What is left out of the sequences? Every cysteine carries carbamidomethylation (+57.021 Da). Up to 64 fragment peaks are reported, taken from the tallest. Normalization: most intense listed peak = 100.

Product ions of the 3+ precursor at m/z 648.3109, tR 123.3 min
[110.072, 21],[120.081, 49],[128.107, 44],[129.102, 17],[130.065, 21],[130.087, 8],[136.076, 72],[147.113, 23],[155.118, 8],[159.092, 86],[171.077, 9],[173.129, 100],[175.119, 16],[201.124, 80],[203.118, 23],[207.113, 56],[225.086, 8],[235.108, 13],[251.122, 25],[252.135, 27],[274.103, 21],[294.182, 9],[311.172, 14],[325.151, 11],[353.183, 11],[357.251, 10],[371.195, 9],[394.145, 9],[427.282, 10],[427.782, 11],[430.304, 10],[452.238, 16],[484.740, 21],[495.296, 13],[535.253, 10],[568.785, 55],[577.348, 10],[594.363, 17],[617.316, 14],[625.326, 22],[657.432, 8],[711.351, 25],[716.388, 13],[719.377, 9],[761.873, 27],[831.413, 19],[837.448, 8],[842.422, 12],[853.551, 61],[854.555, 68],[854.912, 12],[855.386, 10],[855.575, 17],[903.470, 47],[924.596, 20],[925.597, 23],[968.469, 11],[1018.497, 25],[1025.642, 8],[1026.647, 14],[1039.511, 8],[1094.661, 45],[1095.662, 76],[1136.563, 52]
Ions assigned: y_1 (175.119), y_4 (617.316), y_5 (716.388), y_6 (831.413), y_7 (968.469), y_7^2+ (484.740), y_8 (1039.511), y_9 (1136.563), y_9^2+ (568.785), y_10^2+ (625.326), y_12^2+ (711.351), y_13^2+ (761.873), y_14^2+ (854.912), b_2 (235.108), a_2 (207.113), internal-TGD (274.103), imm. H (110.072), imm. Y (136.076), imm. W (159.092)
Call: AYWTGDIPAHDVWQQR
P(correct): 0.99
Error: -0.7 ppm
Bonds covered: 11 of 15
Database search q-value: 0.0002
Protein: Sphingomyelin phosphodiesterase (SMPD1, A0A8V0X637)
Protein positions: 299-314
Peptide ends: one end was not made by the enzyme
Residues whose order the peaks leave open: A1-Y2, G5-D6, W13-Q15

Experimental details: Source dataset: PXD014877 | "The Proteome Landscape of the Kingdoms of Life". Experimental condition: organism: Gallus gallus; fraction: high-pH fraction 7. Enzymatic digestion was performed using trypsin. Run on Q Exactive, fragmented with HCD.